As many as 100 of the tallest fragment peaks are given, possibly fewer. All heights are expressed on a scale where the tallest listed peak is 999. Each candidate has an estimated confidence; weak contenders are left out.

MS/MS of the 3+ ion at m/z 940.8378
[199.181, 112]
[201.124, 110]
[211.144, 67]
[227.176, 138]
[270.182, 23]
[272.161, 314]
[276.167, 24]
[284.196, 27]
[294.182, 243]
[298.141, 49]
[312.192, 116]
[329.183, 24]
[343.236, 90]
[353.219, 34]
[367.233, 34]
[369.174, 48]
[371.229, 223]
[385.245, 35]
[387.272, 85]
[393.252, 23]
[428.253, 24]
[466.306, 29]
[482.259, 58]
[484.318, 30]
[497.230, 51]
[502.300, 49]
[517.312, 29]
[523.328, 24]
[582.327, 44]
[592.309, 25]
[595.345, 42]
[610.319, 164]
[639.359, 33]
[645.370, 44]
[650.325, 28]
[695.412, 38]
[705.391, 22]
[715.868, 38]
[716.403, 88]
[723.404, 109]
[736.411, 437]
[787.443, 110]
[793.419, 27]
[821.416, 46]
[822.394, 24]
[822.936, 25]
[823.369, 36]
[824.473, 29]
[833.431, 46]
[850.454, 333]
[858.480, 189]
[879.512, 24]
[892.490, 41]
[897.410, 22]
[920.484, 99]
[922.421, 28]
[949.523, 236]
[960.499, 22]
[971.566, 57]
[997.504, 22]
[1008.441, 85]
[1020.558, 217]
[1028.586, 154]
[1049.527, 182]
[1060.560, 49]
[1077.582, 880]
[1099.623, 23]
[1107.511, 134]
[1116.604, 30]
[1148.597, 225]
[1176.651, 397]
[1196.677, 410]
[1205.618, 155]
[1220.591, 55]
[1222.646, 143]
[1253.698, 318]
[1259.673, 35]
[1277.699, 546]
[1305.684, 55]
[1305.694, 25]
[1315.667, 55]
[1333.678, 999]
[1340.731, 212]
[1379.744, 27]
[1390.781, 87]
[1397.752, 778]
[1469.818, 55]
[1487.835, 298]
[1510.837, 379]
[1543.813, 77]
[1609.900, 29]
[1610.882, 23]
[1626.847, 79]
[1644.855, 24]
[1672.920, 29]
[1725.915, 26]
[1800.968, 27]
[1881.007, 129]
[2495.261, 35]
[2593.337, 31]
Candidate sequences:
#1 LLVGEGDHVEVGQPLTVGAVNPHDVLR	confident, 99%
Mods: none | Calculated monoisotopic mass: 2819.4930 Da | Matched intensity: 58% | Protein match: DNA-directed RNA polymerase subunit beta' (rpoC, A0ABY3Z3N9) | Protein's organism: Streptomyces rimosus
Peak annotations:
ion	m/z
a2	199.181
int TV	201.124
int PL	211.144
b2	227.176
int LVG	270.182
int PLT-H2O	294.182
int PLT	312.192
int TVGA	329.183
int LTVG	371.229
y3	387.272
y4	502.300
y5	639.359
b14²⁺	715.868
y6	736.411
a8	793.419
b8	821.416
b16²⁺	822.936
y7-NH3	833.431
y7	850.454
a9	892.490
b9	920.484
y8	949.523
y9	1020.558
b10	1049.527
y10-NH3	1060.560
y10	1077.582
b11	1148.597
y11	1176.651
b12	1205.618
y12	1277.699
a13	1305.684
b13-H2O	1315.667
b13	1333.678
y13	1390.781
y14-H2O	1469.818
y14	1487.835
b15	1543.813
b16-H2O	1626.847
b16	1644.855
y16	1672.920
b17-H2O	1725.915
y24	2495.261

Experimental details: The specimen is from Streptomyces rimosus subsp. rimosus. Sample details: material: cells. Digestion enzyme: trypsin. The experiment used Q Exactive HF as its mass spectrometer. Fragment m/z values are singly charged equivalents where a charge could be assigned, and as recorded otherwise.